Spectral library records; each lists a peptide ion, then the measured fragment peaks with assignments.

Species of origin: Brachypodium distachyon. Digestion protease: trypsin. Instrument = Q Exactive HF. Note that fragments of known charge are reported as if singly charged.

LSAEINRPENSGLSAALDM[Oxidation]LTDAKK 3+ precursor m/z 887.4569
110.072 [4]
120.081 [7]
129.102 [42] y1-H2O+
130.086 [7] y1-NH3+
136.076 [7]
147.113 [16] y1+
159.077 [3]
159.092 [4]
173.092 [3]
173.128 [4] a2+
175.119 [6]
183.113 [6] b2-H2O+
183.149 [4]
185.165 [3]
200.139 [14]
201.123 [8] b2+
210.025 [3]
211.144 [3]
215.139 [3]
228.134 [14]
242.186 [3]
244.165 [4] a3+
254.150 [6] b3-H2O+
260.197 [4]
274.122 [3]
288.119 [4] int SAE
307.142 [9]
324.227 [3]
327.202 [5]
336.118 [3]
343.161 [4]
346.245 [5] y3+
401.204 [9] b4+
404.197 [14]
442.229 [3]
562.316 [2] y5+
626.309 [3] b12-NH3++
718.050 [3]
784.440 [3] b7+
785.423 [3]
822.428 [4] y7+
823.453 [6]
869.439 [6]
873.470 [4] y8-CH4SO+
878.435 [5]
937.477 [8] y8+
938.463 [4]
986.532 [4]
1011.495 [3]
1050.534 [6] y9+
1051.557 [4]
1091.527 [3] b21-H2O++
1121.573 [11] y10+
1128.592 [2]
1192.609 [4] y11+
1215.639 [4]
1220.571 [3]
1227.614 [6]
1268.618 [7] b12+
1269.602 [5]
1274.626 [3]
1279.645 [8] y12+
1333.667 [3]
1774.929 [100]
P(correct): 0.99

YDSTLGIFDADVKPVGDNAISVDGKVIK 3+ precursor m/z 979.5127
119.049 [10]
120.081 [21] imm(F)
129.102 [65] y1-H2O+
136.076 [94] imm(Y)
147.112 [7] y1+
161.093 [11] int ST-CO
189.087 [8] int ST
219.086 [8]
228.171 [11] int VK
233.095 [15]
233.165 [15]
251.103 [20] a2+
279.098 [73] b2+
284.159 [16]
286.105 [9]
302.097 [15] int DAD
348.119 [14] b3-H2O+
359.194 [11] int STLG
359.266 [17] y3+
366.129 [24] b3+
382.916 [8]
392.183 [20]
399.187 [28]
401.165 [19] int DADV
417.196 [13] int DSTL
431.157 [26]
449.165 [90] b4-H2O+
517.225 [9]
520.240 [13]
536.233 [12]
544.243 [12]
544.381 [69] y5+
548.233 [20]
552.263 [14] a5+
562.257 [22] b5-H2O+
580.257 [8] b5+
601.265 [14]
619.268 [27] b6-H2O+
637.284 [18] b6+
659.407 [13] y6+
667.333 [8]
699.402 [11]
714.344 [8]
718.345 [16]
721.646 [16]
732.354 [19] b7-H2O+
756.419 [14] y15++
758.482 [11] y7+
820.973 [9]
845.511 [62] y8+
870.499 [21]
914.488 [7]
915.483 [35]
958.592 [19] y9+
1020.547 [9] y20++
1143.665 [10] y11+
1179.133 [36] y23++
1315.705 [15] y13+
1316.729 [13]
1511.852 [100] y15+
1512.837 [78]
1513.813 [28]
2187.154 [87] y21+
2357.279 [59] y23+
P(correct): 0.99